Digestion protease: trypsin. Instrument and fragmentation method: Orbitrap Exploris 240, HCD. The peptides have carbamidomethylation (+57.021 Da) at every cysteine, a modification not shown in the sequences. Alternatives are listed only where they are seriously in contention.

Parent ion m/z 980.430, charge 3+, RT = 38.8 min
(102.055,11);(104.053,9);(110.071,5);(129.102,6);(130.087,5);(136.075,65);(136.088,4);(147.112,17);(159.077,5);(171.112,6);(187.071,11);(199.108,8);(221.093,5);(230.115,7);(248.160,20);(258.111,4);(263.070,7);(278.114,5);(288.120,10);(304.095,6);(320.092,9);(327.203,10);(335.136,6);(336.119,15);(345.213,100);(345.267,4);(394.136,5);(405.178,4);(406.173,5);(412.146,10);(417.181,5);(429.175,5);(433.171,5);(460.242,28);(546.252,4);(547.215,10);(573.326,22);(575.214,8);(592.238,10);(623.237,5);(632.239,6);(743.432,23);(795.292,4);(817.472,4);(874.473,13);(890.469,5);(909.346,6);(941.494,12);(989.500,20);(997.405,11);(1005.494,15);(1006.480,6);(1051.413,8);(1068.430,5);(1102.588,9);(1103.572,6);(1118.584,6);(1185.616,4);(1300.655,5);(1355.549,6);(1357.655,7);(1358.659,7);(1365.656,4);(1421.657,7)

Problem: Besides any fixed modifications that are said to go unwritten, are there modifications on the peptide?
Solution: Yes, namely oxidation on M18.

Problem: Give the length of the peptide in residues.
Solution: The peptide has 28 residues.

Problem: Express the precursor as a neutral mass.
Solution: 2938.268 Da, from (m/z − 1.00728) × 3.

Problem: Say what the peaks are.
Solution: 147.112 y(1) +K; 248.160 y(2) +T; 345.213 y(3) +P; 460.242 y(4) +D; 573.326 y(5) +L; 743.432 y(7) +GI; 874.473 y(8) +M; 989.500 y(9) +D; 1102.588 y(10) +I; 1421.657 y(13) +GDM[Oxidation]; 258.111 b(3) +AGE; 429.175 b(5) +GN; 592.238 b(6) +Y; 997.405 b(10); 1068.430 b(11) +A; 1355.549 b(14) +TGE; 129.102 y(1)-H2O; 130.087 y(1)-NH3; 327.203 y(3)-H2O; 1185.616 y(11)-CH4SO; 1300.655 y(12)-CH4SO; 412.146 b(5)-NH3; 575.214 b(6)-NH3; 632.239 b(7)-NH3; 795.292 b(8)-NH3; 909.346 b(9)-NH3; 1051.413 b(11)-NH3; 230.115 a(3); 159.077 int. TG; 171.112 int. GI; 187.071 int. GE; 199.108 int. PT; 221.093 int. YG; 263.070 int. DM[Oxidation]; 278.114 int. NY; 288.120 int. TGE; 304.095 int. DMG; 320.092 int. GDM[Oxidation]; 335.136 int. GNY; 336.119 int. YGD; 406.173 int. GYNA; 417.181 int. IDMG; 102.055 E immonium; 104.053 M immonium; 136.075 Y immonium

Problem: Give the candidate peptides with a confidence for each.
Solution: AGEGNYGYNAATGEYGDM[Oxidation]IDMGILDPTK
Estimated confidence: 85%
Not ruled out: AGEGNYGYNAATGEYGDMIDM[Oxidation]GILDPTK (15%)
The peaks do not settle the modification site.

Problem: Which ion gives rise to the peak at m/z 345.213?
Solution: m/z 345.213 is due to y(3), that is, the last 3 residues (PTK), charge 1+.